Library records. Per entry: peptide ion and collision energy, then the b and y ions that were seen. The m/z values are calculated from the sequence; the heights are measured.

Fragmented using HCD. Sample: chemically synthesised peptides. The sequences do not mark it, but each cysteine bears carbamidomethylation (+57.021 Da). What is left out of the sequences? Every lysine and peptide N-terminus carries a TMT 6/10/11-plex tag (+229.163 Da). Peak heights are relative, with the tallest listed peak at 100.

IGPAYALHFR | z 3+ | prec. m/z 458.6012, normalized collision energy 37
175.119 / 26 y1
230.127 / 27 y3^2
286.669 / 7 y4^2
322.187 / 39 y2
343.254 / 22 b1
400.276 / 93 b2
403.719 / 1 y6^2
459.246 / 50 y3
568.366 / 100 b4
572.330 / 43 y4
643.367 / 49 y5
731.429 / 38 b5
802.466 / 17 b6
806.431 / 18 y6
877.468 / 8 y7
915.550 / 3 b7
1031.542 / 2 y9

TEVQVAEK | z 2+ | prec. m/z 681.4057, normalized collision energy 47
331.218 / 38 b1
376.276 / 42 y1
460.260 / 100 b2
505.318 / 18 y2
559.329 / 48 b3
576.355 / 39 y3
675.424 / 11 y4
687.387 / 58 b4
786.456 / 20 b5
803.482 / 5 y5
857.493 / 6 b6
902.551 / 3 y6
986.536 / 3 b7

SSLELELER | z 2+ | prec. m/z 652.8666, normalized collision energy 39
175.119 / 100 y1
304.162 / 7 y2
317.202 / 19 b1
404.234 / 18 b2
417.246 / 35 y3
517.318 / 22 b3
546.288 / 6 y4
646.361 / 93 b4
659.372 / 32 y5
759.445 / 44 b5
788.415 / 8 y6
888.488 / 71 b6
901.499 / 7 y7
988.531 / 13 y8
1001.572 / 14 b7
1130.614 / 18 b8